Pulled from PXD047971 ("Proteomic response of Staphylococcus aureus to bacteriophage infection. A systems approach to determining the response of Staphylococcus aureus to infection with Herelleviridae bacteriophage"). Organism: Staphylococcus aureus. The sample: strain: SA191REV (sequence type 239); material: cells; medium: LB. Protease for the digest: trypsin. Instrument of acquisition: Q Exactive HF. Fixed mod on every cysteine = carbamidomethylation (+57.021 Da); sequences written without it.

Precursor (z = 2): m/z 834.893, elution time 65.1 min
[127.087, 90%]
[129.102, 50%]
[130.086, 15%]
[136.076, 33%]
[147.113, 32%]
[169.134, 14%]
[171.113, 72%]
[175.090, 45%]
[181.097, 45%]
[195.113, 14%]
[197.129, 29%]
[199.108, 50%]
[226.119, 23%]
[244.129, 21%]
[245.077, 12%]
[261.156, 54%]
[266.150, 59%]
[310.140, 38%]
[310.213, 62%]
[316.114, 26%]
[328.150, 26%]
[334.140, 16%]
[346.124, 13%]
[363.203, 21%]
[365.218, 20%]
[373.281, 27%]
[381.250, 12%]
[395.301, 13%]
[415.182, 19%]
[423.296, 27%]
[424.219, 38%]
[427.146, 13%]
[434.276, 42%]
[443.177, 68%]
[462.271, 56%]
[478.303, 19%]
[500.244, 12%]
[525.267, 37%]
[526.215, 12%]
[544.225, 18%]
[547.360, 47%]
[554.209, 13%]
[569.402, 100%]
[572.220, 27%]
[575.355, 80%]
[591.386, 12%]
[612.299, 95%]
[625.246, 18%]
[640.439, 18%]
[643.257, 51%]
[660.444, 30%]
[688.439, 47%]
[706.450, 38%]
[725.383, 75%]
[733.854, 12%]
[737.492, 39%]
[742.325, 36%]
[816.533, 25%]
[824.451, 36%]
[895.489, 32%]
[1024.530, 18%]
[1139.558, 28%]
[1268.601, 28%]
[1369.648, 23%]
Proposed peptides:
  AMPTEDEAVISTYNK, confident, 99%
Modifications: none | Elemental formula: C71H113N17O27S | Calculated mass: 1667.7713 Da | Bonds covered: 13 of 14 | Protein: Protein/nucleic acid deglycase HchA (hchA, P64312) | Residues: 112-126 | Species: Staphylococcus aureus | Neutral mass: 1667.771 Da | Peptide ends: one end was not made by the enzyme
Fragment assignments: 129.10 -> y1-H2O+, 130.09 -> y1-NH3+, 136.08 -> immonium Y, 147.11 -> y1+, 175.09 -> a2+, 244.13 -> y2-NH3+, 261.16 -> y2+, 310.14 -> PTE-H2O internal, 316.11 -> DEA internal, 328.15 -> PTE internal, 346.12 -> TED internal, 415.18 -> DEAV internal, 424.22 -> y3+, 443.18 -> PTED internal, 525.27 -> y4+, 572.22 -> PTEDE internal, 612.30 -> y5+, 643.26 -> PTEDEA internal, 725.38 -> y6+, 733.85 -> y13++, 824.45 -> y7+, 895.49 -> y8+, 1024.53 -> y9+, 1139.56 -> y10+, 1268.60 -> y11+, 1369.65 -> y12+